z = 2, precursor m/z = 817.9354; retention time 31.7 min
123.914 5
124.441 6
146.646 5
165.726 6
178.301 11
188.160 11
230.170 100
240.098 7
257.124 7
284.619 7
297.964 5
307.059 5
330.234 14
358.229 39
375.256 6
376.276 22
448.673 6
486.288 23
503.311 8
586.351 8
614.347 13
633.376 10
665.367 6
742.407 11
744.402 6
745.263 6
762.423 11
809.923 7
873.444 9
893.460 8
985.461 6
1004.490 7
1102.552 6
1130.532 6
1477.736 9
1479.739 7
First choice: [TMT6plex]-QQQQMEQEK[TMT6plex]
Confidence: 99%
Alternatives: none close
Molecular formula: C62[13C]8H117N17[15N]2O23S | Precursor mass error: +3.8 ppm | Share of listed intensity explained: 69% | Bonds covered: 7 of 8 | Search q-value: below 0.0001 | Protein: Plectin (Plec, Q9QXS1) | Protein positions: 2682-2690 | Stretches of unproven order: Q7-E8
Assigned peaks: cleaved tag at 230.170; internal QQ at 257.124; a1 at 330.234; b1 at 358.229; y1 at 376.276; b2 at 486.288; a3 at 586.351; b3 at 614.347; y3 at 633.376; b4 at 742.407; y4-18 at 744.402; y4 at 762.423; b5 at 873.444; y5 at 893.460; b6-17 at 985.461; y6-17 at 1004.490

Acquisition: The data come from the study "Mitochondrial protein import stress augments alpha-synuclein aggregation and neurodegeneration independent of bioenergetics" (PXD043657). The sample under study is from Mus musculus. Conditions of this sample: material: spinal cord, Triton X-100 insoluble fraction; extract: 0.5% Triton X-100 insoluble fraction. Proteins were cut into peptides with trypsin. Instrument for these spectra: Orbitrap Fusion Lumos.